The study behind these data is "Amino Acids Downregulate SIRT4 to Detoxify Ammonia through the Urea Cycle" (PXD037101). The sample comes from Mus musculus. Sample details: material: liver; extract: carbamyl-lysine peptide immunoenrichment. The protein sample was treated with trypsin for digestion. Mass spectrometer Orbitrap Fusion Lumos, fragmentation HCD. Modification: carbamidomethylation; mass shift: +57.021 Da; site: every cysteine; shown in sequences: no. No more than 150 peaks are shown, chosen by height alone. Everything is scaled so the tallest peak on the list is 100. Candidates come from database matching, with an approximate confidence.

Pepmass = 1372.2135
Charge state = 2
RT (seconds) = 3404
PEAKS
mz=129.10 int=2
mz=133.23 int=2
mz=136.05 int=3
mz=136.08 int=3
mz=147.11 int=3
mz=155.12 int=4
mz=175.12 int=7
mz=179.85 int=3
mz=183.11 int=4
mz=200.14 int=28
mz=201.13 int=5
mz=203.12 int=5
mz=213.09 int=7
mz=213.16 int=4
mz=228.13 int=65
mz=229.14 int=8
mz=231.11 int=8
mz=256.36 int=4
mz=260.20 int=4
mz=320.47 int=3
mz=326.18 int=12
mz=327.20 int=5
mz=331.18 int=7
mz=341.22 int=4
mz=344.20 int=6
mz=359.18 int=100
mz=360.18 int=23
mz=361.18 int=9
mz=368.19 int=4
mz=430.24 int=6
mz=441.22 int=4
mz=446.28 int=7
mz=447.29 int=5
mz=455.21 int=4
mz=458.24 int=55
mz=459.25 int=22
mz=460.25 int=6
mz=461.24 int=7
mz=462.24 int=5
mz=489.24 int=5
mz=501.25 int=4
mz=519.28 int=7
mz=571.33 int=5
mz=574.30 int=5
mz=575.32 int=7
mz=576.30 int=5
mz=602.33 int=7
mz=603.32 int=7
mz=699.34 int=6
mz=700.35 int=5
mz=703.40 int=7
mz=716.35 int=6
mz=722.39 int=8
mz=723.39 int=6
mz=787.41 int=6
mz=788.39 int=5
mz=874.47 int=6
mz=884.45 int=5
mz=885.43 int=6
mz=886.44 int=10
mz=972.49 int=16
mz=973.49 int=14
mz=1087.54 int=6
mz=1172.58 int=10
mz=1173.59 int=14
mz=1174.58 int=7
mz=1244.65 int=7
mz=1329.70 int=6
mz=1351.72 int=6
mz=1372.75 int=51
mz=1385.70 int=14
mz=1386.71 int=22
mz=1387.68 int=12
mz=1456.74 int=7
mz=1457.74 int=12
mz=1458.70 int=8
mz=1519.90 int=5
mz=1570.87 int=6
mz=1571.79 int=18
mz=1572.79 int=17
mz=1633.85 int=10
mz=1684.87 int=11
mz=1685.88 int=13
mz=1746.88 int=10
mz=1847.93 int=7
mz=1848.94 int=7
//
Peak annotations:
147.11: y(1)
260.20: y(2)
446.28: y(3)
575.32: y(4)
722.39: y(5)
972.49: y(7)
1172.58: y(9)
1385.70: y(12)
1456.74: y(13)
1684.87: y(15)
1847.93: y(16)
228.13: b(2)
359.18: b(3)
458.24: b(4)
571.33: b(5)
1571.79: b(15)
129.10: y(1)-H2O
441.22: b(4)-NH3
200.14: a(2)
331.18: a(3)
203.12: int. MV-CO
213.09: int. PD
213.16: int. VI
231.11: int. MV
344.20: int. IMV
136.08: immonium Y
229.14: b(2) isotope
360.18: b(3) isotope
459.25: b(4) isotope
460.25: b(4) 2nd isotope
723.39: y(5) isotope
973.49: y(7) isotope
1173.59: y(9) isotope
1386.71: y(12) isotope
1457.74: y(13) isotope
1572.79: b(15) isotope
1685.88: y(15) isotope
1848.94: y(16) isotope
Candidate: NIMVIPDLYLN[+0.9840]AGGVTVSYFEWLK
Probability correct: 75%
Other candidates: none of these, probability 25%
Measured neutral mass: 2742.412 Da